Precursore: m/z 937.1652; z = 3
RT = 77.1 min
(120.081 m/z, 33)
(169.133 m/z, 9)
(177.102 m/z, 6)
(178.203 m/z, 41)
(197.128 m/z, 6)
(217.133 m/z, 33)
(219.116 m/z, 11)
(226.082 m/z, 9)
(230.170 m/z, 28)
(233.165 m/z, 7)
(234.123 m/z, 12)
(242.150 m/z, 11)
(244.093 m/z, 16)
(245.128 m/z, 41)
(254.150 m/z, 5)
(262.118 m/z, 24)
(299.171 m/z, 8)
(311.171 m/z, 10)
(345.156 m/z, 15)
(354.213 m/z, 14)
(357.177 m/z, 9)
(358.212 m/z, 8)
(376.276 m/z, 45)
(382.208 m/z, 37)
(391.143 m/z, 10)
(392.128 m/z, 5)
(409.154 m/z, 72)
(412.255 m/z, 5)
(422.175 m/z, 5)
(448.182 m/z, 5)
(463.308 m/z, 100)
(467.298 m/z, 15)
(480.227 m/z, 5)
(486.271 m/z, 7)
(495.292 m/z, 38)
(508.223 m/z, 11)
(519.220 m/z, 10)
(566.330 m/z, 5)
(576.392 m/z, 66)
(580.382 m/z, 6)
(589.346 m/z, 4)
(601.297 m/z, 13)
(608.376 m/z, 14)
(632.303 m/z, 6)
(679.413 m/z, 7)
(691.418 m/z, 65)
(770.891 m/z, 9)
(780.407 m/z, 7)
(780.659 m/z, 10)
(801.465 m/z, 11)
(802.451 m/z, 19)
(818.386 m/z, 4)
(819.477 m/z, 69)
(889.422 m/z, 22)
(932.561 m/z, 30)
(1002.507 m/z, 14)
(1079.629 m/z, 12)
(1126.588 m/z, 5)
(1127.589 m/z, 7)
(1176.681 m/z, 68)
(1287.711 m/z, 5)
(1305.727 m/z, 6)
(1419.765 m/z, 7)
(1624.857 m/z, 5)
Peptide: NFM[+15.9949]VPVGGAIIAGFNEPFIQDISK[+229.1629]
Est. probability: 0.99
Modifications: oxidation on M3 and a TMT 6/10/11-plex tag on K24
Formula: C127[13C]4H202N29[15N]O36S
Calculated monoisotopic mass: 2808.4723 Da
Precursor mass error: +0.5 ppm
Explained intensity: 84%
Measured neutral mass: 2808.474 Da
Residues whose order the peaks leave open: N1-F2, P5-G8, I11-F14
Assigned peaks: imm F 120.081, internal VP-CO 169.133, internal VP 197.128, internal PF-CO 217.133, internal NE-H2O 226.082, tag ion 230.170, a2 234.123, internal IQ 242.150, internal NE 244.093, internal PF 245.128, internal PVG 254.150, b2 262.118, internal GGAI 299.171, internal PVGG 311.171, b3-CH4SO 345.156, internal IQD 357.177, internal PFI 358.212, y1 376.276, internal PVGGA 382.208, b3-H2O 391.143, b3-NH3 392.128, b3 409.154, internal GFNE 448.182, y2 463.308, a4 480.227, internal PFIQ 486.271, internal PVGGAI 495.292, b4 508.223, y3 576.392, internal PFIQD 601.297, y4 691.418, y5-H2O 801.465, y5-NH3 802.451, b8 818.386, y5 819.477, b9 889.422, y6 932.561, b10 1002.507, y7 1079.629, y8 1176.681, y9-H2O 1287.711, y9 1305.727, y10 1419.765

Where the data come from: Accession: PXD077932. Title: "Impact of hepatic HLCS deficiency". Sample: Mus musculus. Sample conditions: run type: fraction series; material: liver; genotype: Hlcs floxed; time: 24 h fasted; tmt mix: eGFP-injected control and iCre-injected Hlcs liver knockout; fraction: 6. For digestion, trypsin was used. Fragment spectra were generated by HCD and measured on Orbitrap Fusion Lumos.